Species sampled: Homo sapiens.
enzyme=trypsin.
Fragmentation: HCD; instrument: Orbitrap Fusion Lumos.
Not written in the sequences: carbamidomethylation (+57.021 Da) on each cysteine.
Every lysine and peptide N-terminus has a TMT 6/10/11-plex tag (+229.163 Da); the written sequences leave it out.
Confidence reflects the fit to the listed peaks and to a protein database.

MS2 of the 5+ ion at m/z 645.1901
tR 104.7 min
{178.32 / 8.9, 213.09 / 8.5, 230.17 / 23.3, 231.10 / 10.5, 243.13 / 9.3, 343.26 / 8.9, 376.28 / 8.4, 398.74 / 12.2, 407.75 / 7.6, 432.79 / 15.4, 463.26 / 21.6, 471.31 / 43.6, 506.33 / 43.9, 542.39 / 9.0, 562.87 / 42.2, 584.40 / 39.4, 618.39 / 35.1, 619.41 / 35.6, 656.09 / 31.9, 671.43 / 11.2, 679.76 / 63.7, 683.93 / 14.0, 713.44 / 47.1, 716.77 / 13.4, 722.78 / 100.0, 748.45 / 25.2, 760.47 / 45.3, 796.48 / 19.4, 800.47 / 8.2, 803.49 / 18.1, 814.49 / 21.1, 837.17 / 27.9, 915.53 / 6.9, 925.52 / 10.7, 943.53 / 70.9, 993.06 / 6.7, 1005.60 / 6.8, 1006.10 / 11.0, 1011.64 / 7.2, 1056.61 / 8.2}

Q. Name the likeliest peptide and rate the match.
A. LQLETEIEALKEELLFMKK, 99%

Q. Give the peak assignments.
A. 213.09 (internal ET-H2O), 230.17 (intact tag), 231.10 (internal ET), 243.13 (internal LE), 343.26 (b1), 376.28 (y1), 432.79 (y3++), 471.31 (b2), 506.33 (y4++), 542.39 (internal ALK), 562.87 (y5++), 584.40 (b3), 618.39 (y9+++), 619.41 (y6++), 656.09 (y10+++), 671.43 (internal EALK), 679.76 (y11+++), 683.93 (y7++), 713.44 (b4), 722.78 (y12+++), 748.45 (y8++), 760.47 (y13+++), 796.48 (b5-H2O), 803.49 (y14+++), 814.49 (b5), 837.17 (y15+++), 915.53 (a6), 925.52 (b6-H2O), 943.53 (b6), 993.06 (b13++), 1011.64 (y4), 1056.61 (b7)

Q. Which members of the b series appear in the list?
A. b1, b2, b3, b4, b5, b6, b7 and b13.